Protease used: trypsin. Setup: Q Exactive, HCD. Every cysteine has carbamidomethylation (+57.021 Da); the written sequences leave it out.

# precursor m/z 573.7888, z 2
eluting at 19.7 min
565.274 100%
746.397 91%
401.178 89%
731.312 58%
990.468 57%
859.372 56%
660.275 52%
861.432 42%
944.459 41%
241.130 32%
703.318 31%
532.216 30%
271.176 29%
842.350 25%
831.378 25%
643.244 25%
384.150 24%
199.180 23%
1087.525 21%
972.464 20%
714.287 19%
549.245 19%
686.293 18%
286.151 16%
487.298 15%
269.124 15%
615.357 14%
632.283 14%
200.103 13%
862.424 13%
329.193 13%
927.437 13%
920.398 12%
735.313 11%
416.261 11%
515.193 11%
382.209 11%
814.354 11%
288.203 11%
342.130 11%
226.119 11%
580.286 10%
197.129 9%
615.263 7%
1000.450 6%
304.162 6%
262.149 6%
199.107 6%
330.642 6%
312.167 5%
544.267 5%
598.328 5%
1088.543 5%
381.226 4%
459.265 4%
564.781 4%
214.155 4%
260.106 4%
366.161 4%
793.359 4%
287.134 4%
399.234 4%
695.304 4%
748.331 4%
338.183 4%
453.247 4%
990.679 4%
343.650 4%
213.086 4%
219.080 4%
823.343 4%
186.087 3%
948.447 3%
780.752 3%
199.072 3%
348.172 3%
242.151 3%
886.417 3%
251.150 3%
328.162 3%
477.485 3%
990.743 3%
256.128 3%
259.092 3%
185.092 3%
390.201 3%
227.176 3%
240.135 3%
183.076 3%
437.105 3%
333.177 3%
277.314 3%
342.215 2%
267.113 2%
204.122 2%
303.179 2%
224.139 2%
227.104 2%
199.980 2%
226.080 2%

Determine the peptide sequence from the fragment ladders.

A neutral mass of 1145.563 Da follows from the precursor at m/z 573.7888 with charge 2+.

y ladder, starting at 19.018 for water plus a proton, read from the C-terminus:
y2 288.203: +269.185 = a gap (could be L/I + R, in either order)
y3 416.261: +128.058 = Q
y4 487.298: +71.037 = A
y5 615.357: +128.059 = Q
y6 746.397: +131.040 = M
y7 861.432: +115.035 = D
y8 990.468: +129.036 = E
Delta mass, final y ion to intact peptide (MH+): 156.10 = R

From the N-terminus, the b series, with one proton (1.007) as its origin:
b2 286.151: +285.144 = a gap (could be E + R, or V + W, in either order)
b3 401.178: +115.027 = D
b4 532.216: +131.038 = M
b5 660.275: +128.059 = Q
b6 731.312: +71.037 = A
b7 859.372: +128.060 = Q
b8 972.464: +113.092 = L/I
From the last b ion up to MH+ less water: 156.10 = R

REDMQAQLR matches; calculated mass 1145.561 Da. Note that the steps do not separate L from I.

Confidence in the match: 0.99
Explained peaks: 200.103 is internal QA, 214.155 is internal QL-CO, 242.151 is internal QL, 260.106 is internal MQ, 269.124 is b2-NH3, 271.176 is y2-NH3, 286.151 is b2, 288.203 is y2, 328.162 is internal QAQ, 330.642 is b5(2+), 366.161 is b6(2+), 384.150 is b3-NH3, 399.234 is y3-NH3, 401.178 is b3, 416.261 is y3, 487.298 is y4, 515.193 is b4-NH3, 532.216 is b4, 564.781 is parent-H2O(2+), 565.274 is parent-NH3(2+), 598.328 is y5-NH3, 615.357 is y5, 632.283 is a5, 643.244 is b5-NH3, 660.275 is b5, 703.318 is a6, 714.287 is b6-NH3, 731.312 is b6, 746.397 is y6, 831.378 is a7, 842.350 is b7-NH3, 859.372 is b7, 861.432 is y7, 944.459 is a8, 972.464 is b8, 990.468 is y8